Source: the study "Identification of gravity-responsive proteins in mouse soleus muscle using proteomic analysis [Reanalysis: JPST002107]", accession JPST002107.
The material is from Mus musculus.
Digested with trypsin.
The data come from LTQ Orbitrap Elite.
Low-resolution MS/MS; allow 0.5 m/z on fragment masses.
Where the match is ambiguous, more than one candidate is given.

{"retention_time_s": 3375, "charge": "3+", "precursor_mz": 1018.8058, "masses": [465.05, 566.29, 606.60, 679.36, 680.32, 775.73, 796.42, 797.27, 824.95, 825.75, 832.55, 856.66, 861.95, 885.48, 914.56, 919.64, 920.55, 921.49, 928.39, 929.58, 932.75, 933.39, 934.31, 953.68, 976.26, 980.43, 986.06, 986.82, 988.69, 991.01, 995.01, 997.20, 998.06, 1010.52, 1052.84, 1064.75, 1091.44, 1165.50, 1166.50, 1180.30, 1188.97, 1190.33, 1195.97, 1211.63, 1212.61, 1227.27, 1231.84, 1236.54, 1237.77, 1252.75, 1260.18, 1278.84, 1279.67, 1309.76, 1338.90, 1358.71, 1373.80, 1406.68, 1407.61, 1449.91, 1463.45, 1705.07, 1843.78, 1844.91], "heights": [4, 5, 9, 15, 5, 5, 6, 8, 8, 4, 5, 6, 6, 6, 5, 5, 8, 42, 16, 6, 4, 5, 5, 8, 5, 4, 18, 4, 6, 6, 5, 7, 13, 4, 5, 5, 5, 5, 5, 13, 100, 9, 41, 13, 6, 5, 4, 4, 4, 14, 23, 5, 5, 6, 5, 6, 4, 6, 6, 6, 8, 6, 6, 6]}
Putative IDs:
1. GLP[Oxidation]GPP[Oxidation]GAP[Oxidation]GPQGFQGPPGEPGEP[Oxidation]GGSGPMGPR, probability 25%
Annotated peaks: 606.60 -> y_13^2+ | 679.36 -> b_8 | 680.32 -> b_8 iso1 | 796.42 -> y_17^2+ | 797.27 -> y_9-18 | 824.95 -> y_18^2+ | 928.39 -> y_10 | 929.58 -> y_10 iso1 | 1188.97 -> y_25^2+ | 1211.63 -> y_13 | 1212.61 -> y_13 iso1 | 1252.75 -> y_27^2+ | 1406.68 -> b_15 | 1407.61 -> b_15 iso1 | 1843.78 -> b_20 | 1844.91 -> b_20 iso1